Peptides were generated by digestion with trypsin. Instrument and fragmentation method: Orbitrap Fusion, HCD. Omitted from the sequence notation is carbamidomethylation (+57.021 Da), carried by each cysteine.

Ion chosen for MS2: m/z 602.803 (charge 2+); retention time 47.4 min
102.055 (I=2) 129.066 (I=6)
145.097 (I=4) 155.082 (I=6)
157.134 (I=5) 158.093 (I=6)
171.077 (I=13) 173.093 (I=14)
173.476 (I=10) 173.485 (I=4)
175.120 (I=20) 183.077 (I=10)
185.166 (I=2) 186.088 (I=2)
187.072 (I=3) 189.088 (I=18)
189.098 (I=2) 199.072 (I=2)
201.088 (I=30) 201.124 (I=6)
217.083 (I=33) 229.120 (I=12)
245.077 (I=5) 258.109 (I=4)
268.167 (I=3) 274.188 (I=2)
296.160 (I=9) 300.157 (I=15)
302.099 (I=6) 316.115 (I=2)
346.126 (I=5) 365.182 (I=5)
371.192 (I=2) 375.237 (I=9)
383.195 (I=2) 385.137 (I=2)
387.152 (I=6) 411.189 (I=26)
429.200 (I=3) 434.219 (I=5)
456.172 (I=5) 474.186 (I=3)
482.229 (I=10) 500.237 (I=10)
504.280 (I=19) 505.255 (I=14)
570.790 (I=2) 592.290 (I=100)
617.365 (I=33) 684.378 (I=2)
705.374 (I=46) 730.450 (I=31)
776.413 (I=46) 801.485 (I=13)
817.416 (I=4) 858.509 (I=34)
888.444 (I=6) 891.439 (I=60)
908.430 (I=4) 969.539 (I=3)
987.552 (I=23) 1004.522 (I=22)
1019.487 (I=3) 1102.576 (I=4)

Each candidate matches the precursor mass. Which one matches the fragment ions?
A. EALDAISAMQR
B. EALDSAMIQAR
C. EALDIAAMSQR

EALDAISAMQR, candidate A. Looking at matched b and y ions, we get 11 for A, 6 for B and 7 for C.

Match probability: 99%
Peak labels:
175.12	y(1)
434.22	y(3)
505.26	y(4)
592.29	y(5)
705.37	y(6)
776.41	y(7)
891.44	y(8)
1004.52	y(9)
201.09	b(2)
429.20	b(4)
500.24	b(5)
158.09	y(1)-NH3
183.08	b(2)-H2O
296.16	b(3)-H2O
411.19	b(4)-H2O
482.23	b(5)-H2O
102.06	a(1)
173.09	a(2)
187.07	internal DA
201.12	internal IS
229.12	internal LD
300.16	internal ALD
371.19	internal ALDA
Likely also present: TDEGALLETVR/2 at m/z 602.31, with b(2) 217.08, y(2) 274.19, b(3) 346.13, y(3) 375.24, b(5) 474.19, y(4) 504.28, y(5) 617.37, y(6) 730.45, y(7) 801.49, y(8) 858.51, y(9) 987.55, y(10) 1102.58